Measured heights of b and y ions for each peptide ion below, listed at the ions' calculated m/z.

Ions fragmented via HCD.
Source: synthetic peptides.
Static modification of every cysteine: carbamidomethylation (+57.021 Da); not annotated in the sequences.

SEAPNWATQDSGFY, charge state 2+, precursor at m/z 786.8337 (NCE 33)
[
1285.548	0.04 [y11]
1244.518	0.09 [b12]
985.437	0.03 [b9]
888.373	0.03 [y8]
857.379	0.05 [b8]
817.336	0.10 [y7]
756.331	0.17 [b7]
716.289	0.10 [y6]
685.294	0.29 [b6]
588.230	0.03 [y5]
499.215	0.08 [b5]
386.171	0.06 [y3]
385.172	0.06 [b4]
329.150	0.42 [y2]
288.119	0.32 [b3]
217.082	1.00 [b2]
182.081	0.82 [y1]
]

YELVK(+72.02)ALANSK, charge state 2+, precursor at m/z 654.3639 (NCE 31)
[
1144.657	0.01 [y10]
1074.583	0.01 [b9]
1015.615	0.33 [y9]
902.531	0.30 [y8]
803.462	0.54 [y7]
705.382	0.01 [b5]
603.346	0.42 [y6]
508.311	0.09 [y9 2+]
505.266	0.07 [b4]
451.769	0.05 [y8 2+]
419.225	0.29 [y4]
406.197	0.36 [b3]
348.188	0.16 [y3]
293.113	1.00 [b2]
234.145	0.14 [y2]
147.113	0.15 [y1]
]

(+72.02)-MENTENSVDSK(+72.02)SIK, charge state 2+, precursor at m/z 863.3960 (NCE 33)
[
1522.723	0.13 [y13]
1393.681	0.17 [y12]
1279.638	0.48 [y11]
1178.590	0.60 [y10]
1049.547	1.00 [y9]
935.504	0.68 [y8]
848.472	0.40 [y7]
749.404	0.99 [y6]
634.377	0.55 [y5]
547.345	0.14 [y4]
347.229	0.64 [y3]
260.197	0.18 [y2]
147.113	0.48 [y1]
]

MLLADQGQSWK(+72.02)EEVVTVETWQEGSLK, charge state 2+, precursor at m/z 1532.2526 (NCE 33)
[
1376.706	0.48 [y12]
1277.637	1.00 [y11]
948.479	0.62 [y8]
847.431	0.46 [y7]
404.250	0.39 [y4]
358.216	0.47 [b3]
245.132	0.57 [b2]
147.113	0.28 [y1]
]

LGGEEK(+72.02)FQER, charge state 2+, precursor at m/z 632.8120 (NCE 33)
[
1151.533	1.00 [y9]
1094.511	0.39 [y8]
1037.490	0.13 [y7]
908.447	0.59 [y6]
779.405	0.61 [y5]
686.336	0.02 [b6]
579.289	0.80 [y4]
576.270	0.03 [y9 2+]
547.759	0.01 [y8 2+]
486.219	0.04 [b5]
454.727	0.03 [y6 2+]
432.220	0.34 [y3]
390.206	0.05 [y5 2+]
357.177	0.07 [b4]
304.162	0.20 [y2]
228.134	0.16 [b3]
175.119	0.41 [y1]
171.113	0.18 [b2]
]